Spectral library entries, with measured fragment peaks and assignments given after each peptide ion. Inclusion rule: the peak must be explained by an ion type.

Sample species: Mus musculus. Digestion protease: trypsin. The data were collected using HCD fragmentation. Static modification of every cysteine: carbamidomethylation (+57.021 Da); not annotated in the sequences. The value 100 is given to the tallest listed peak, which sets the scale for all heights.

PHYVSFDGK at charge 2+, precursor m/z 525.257
(110.072; 52.3) <Imm-H> | (120.081; 10.0) <Imm-F> | (129.102; 37.9) <y1-H2O> | (130.086; 13.4) <y1-NH3> | (136.076; 12.1) <Imm-Y> | (147.113; 16.2) <y1>
(186.124; 12.5) <y2-H2O> | (187.108; 7.8) <y2-NH3> | (204.134; 65.2) <y2> | (207.113; 5.3) <int SF-CO> | (207.124; 22.3) <a2> | (217.109; 2.8) <b2-H2O>
(235.108; 6.1) <int SF> | (235.119; 100.0) <b2> | (235.144; 13.1) <int YV-CO> | (263.103; 2.0) <int FD> | (263.139; 10.9) <int YV> | (273.135; 17.9) <int HY-CO>
(301.129; 19.8) <int HY> | (301.150; 3.8) <y3-H2O> | (319.161; 17.9) <y3> | (332.160; 5.0) <int YVS-H2O> | (350.134; 7.4) <int SFD> | (350.170; 4.5) <int YVS>
(398.182; 10.2) <b3> | (400.197; 4.3) <int HYV> | (448.218; 3.3) <y4-H2O> | (449.203; 1.9) <y4-NH3> | (466.229; 9.4) <y4> | (467.724; 2.5) <y8-H2O++>
(476.729; 15.3) <y8++> | (487.230; 2.3) <int HYVS> | (497.249; 2.0) <b4> | (535.252; 3.9) <y5-H2O> | (553.262; 26.0) <y5> | (634.321; 2.8) <y6-H2O>
(652.330; 17.6) <y6> | (797.383; 3.8) <y7-H2O> | (815.393; 25.9) <y7> | (952.451; 3.4) <y8>
P(correct): 99%

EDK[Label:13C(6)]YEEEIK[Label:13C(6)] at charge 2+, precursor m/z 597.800
(102.055; 9.8) <a1> | (135.123; 100.0) <y1-H2O> | (136.076; 12.4) <Imm-Y> | (136.107; 34.2) <y1-NH3> | (153.133; 46.1) <y1> | (217.082; 4.2) <a2>
(227.067; 5.1) <b2-H2O> | (241.082; 4.3) <int EE-H2O> | (248.206; 4.7) <y2-H2O> | (250.150; 5.6) <int DK[Label:13C(6)]> | (259.093; 10.1) <int EE> | (265.118; 3.4) <int YE-CO>
(266.217; 24.6) <y2> | (293.113; 7.5) <int YE> | (361.180; 3.9) <b3-H2O> | (370.125; 3.2) <int EEE-H2O> | (377.249; 6.3) <y3-H2O> | (388.135; 6.0) <int EEE>
(395.260; 3.8) <y3> | (422.155; 6.9) <int YEE> | (475.765; 2.7) <y7++> | (524.245; 11.8) <b4-H2O> | (524.302; 7.8) <y4> | (542.255; 3.9) <b4>
(551.200; 6.6) <int YEEE> | (588.795; 6.2) <precursor-H2O++> | (635.335; 4.7) <y5-H2O> | (653.287; 5.8) <b5-H2O> | (653.345; 11.2) <y5> | (782.335; 4.5) <b6-H2O>
(816.409; 18.7) <y6> | (911.370; 3.5) <b7-H2O> | (950.519; 3.0) <y7>
P(correct): 99%

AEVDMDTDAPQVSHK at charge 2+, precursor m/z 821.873
(101.071; 4.4) <Imm-Q> | (102.056; 18.0) <Imm-E> | (104.053; 7.8) <Imm-M> | (110.072; 14.7) <Imm-H> | (129.102; 19.2) <y1-H2O> | (130.086; 19.0) <y1-NH3>
(147.113; 27.8) <y1> | (169.097; 19.3) <int AP> | (173.092; 48.9) <a2> | (187.072; 4.3) <int DA> | (201.087; 100.0) <b2> | (215.103; 13.4) <int VD>
(219.080; 14.2) <int DM-CO> | (225.099; 19.5) <int SH> | (226.119; 7.7) <int PQ> | (247.074; 6.6) <int DM> | (266.161; 4.8) <y2-H2O> | (272.161; 4.0) <a3>
(284.172; 15.0) <y2> | (325.187; 8.0) <int PQV> | (362.102; 8.1) <int DMD> | (371.204; 36.2) <y3> | (415.182; 15.1) <b4> | (470.274; 21.9) <y4>
(695.383; 46.4) <y6> | (766.419; 35.5) <y7> | (881.447; 7.8) <y8> | (982.491; 17.9) <y9> | (1097.519; 20.2) <y10> | (1228.562; 10.9) <y11>
(1343.583; 19.4) <y12>
P(correct): 99%